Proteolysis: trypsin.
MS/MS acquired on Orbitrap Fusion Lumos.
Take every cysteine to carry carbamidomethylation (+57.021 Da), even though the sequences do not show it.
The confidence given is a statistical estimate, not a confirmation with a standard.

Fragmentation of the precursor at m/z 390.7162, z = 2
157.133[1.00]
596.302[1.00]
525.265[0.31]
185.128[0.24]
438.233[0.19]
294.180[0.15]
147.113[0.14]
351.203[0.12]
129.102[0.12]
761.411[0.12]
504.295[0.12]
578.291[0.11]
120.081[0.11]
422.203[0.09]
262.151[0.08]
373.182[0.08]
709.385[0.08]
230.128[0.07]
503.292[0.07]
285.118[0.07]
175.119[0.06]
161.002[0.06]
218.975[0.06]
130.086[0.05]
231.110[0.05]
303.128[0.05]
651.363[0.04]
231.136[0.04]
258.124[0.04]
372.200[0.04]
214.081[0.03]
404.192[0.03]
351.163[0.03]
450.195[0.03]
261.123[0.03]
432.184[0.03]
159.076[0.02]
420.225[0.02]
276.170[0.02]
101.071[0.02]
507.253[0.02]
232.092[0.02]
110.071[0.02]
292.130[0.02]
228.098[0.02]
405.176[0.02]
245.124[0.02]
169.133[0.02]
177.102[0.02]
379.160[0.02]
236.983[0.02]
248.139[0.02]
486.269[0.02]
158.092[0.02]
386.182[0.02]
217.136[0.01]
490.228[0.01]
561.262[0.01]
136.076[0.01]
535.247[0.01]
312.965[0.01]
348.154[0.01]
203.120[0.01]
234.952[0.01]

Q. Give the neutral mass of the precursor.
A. That works out to 779.418 Da: (m/z − 1.00728) × 2.

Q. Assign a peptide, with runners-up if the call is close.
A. ALASSGFK (99%)

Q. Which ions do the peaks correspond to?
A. 147.11 -> y(1); 294.18 -> y(2); 351.20 -> y(3); 438.23 -> y(4); 525.27 -> y(5); 596.30 -> y(6); 709.39 -> y(7); 185.13 -> b(2); 129.10 -> y(1)-H2O; 130.09 -> y(1)-NH3; 276.17 -> y(2)-H2O; 420.23 -> y(4)-H2O; 507.25 -> y(5)-H2O; 578.29 -> y(6)-H2O; 157.13 -> a(2); 159.08 -> int AS; 214.08 -> int SSG-H2O; 232.09 -> int SSG; 292.13 -> int SGF; 303.13 -> int ASSG; 379.16 -> int SSGF; 120.08 -> F immonium